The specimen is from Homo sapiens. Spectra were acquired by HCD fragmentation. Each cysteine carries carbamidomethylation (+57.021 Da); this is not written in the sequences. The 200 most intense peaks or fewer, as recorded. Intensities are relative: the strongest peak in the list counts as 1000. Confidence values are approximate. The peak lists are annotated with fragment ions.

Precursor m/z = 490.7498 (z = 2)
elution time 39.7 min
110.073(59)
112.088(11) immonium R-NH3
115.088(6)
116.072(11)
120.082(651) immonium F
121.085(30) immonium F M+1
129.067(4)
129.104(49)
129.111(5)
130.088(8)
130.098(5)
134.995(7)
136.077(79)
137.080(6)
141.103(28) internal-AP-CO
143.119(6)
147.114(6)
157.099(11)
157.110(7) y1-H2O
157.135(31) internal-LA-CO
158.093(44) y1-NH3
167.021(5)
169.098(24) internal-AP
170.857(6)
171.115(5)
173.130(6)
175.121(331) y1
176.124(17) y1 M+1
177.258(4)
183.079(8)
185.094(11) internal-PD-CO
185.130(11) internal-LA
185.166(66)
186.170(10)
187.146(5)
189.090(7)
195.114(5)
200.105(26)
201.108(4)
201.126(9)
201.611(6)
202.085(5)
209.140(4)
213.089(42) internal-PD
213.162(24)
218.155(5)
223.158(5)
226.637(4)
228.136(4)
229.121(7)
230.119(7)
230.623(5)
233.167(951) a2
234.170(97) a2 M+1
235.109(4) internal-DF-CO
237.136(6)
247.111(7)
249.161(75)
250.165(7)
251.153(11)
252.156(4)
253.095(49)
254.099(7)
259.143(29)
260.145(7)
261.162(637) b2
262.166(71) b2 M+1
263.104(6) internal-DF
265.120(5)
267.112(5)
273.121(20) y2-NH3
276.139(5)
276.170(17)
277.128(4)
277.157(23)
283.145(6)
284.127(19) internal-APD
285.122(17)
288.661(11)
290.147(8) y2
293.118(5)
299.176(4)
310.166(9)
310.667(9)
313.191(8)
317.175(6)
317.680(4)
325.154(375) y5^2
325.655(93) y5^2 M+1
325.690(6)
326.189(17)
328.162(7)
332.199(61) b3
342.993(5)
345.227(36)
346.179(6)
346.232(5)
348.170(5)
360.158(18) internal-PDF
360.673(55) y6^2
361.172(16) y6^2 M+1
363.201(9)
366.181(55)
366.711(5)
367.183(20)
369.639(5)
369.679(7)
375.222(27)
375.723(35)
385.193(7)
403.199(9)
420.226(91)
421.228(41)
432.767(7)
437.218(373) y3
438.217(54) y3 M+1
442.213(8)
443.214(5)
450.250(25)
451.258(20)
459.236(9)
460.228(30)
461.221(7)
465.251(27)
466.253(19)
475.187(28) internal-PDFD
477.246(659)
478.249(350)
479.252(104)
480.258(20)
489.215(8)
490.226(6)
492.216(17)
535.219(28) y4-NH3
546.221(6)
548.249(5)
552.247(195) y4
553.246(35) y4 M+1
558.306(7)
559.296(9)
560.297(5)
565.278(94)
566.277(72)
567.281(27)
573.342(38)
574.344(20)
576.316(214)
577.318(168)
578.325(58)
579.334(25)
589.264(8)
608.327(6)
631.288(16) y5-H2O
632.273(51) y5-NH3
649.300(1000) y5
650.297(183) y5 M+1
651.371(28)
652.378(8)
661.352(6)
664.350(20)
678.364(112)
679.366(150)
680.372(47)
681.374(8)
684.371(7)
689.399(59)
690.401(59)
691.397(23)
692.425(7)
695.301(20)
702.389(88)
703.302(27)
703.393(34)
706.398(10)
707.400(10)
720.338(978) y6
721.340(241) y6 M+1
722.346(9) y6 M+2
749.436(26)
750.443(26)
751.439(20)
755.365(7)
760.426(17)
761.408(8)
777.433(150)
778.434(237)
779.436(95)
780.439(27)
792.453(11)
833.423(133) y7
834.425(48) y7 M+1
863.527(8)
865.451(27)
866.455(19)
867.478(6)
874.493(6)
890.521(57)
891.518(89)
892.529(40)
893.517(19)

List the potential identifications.
  FLAPDFDR (prob. 99%)